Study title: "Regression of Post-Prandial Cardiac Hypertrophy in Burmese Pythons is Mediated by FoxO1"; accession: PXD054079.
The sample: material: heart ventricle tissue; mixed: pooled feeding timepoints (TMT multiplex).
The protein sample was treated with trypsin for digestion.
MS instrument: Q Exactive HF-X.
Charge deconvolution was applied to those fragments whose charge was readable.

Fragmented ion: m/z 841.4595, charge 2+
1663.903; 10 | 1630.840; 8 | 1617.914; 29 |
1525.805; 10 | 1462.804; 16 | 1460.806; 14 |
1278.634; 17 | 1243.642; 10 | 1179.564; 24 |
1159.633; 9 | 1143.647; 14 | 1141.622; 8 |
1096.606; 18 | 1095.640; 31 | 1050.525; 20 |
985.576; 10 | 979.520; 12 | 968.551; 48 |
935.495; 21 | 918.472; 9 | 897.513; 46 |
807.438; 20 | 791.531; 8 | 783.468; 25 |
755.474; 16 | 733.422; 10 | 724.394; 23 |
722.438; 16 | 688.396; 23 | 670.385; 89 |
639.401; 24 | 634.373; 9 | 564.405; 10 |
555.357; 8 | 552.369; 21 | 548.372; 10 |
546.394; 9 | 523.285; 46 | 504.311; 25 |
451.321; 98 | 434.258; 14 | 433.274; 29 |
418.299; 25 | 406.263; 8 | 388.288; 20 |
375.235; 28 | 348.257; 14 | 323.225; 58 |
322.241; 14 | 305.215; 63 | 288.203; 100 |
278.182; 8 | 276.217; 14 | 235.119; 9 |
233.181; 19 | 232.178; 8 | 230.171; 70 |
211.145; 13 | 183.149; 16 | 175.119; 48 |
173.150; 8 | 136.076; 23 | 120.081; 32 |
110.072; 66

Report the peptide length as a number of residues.
Number of residues: 8.

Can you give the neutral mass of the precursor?
The value is 1680.904 Da, the product of (m/z − 1.00728) and 2.

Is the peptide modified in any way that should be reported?
Yes. Reportable: a TMTpro tag on the N-terminus, dioxidation on W1, oxidation on M5 and a TMTpro tag on K8.

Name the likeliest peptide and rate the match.
[+304.2071]-W[+31.9898]PLYM[+15.9949]STK[+304.2071] [90%]

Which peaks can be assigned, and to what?
451.321 is y1, 305.215 is whole tag, 523.285 is b1, 1095.640 is y7-64, 639.401 is y3, 136.076 is imm Y, 552.369 is y2, 722.438 is y4-64, 979.520 is b5-64, 733.422 is b3, 1159.633 is y7, 1141.622 is y7-18

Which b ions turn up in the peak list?
b1 and b3.

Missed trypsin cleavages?
No, none.

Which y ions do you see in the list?
y1, y2, y3 and y7.